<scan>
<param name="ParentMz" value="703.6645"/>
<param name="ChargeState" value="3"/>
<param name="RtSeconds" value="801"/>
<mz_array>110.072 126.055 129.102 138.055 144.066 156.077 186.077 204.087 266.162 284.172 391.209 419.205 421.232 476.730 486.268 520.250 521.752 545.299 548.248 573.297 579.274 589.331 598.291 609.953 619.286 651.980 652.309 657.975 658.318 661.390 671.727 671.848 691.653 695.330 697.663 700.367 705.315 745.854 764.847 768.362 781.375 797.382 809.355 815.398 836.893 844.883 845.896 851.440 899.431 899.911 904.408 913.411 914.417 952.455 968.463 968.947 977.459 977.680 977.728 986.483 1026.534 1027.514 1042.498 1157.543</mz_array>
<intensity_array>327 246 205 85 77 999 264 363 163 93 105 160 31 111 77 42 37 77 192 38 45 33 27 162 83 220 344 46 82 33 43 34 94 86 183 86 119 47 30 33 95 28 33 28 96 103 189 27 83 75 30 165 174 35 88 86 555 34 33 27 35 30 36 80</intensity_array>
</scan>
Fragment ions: immonium H 110.072, y1 156.077, y2-H2O 266.162, y2 284.172, a4 391.209, b4 419.205, y3 421.232, y8 2+ 476.730, a5 520.250, b5 548.248, b11 2+ 579.274, y10 2+ 598.291, y16 3+ 609.953, b6 619.286, y12 2+ 695.330, prec-H2O 3+ 697.663, y6 700.367, b13 2+ 705.315, y13 2+ 745.854, b14-H2O 2+ 764.847, y14 2+ 781.375, y7-H2O 797.382, y7 815.398, y15-H2O 2+ 836.893, b16 2+ 844.883, y15 2+ 845.896, b17-H2O 2+ 904.408, b17 2+ 913.411, b9 914.417, y8 952.455, b18-H2O 2+ 968.463, b18-NH3 2+ 968.947, b18 2+ 977.459, b11 1157.543
Best candidate: [Gln->pyro-Glu]-QAVHEATGHKDHDHAAHKH [99%]
Mods: cyclisation to pyroglutamate on the N-terminus
Calculated monoisotopic mass: 2107.9685 Da
Explained intensity: 63%
Backbone bonds with an ion: 12 of 18
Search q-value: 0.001
Order not shown by the fragments: Q1-V3, G8-H9, K10-D11, H14-A16

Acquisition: Sample from Diaphorina citri. The peptides went into the measurement without being digested by a protease. Measured on Orbitrap Fusion Lumos.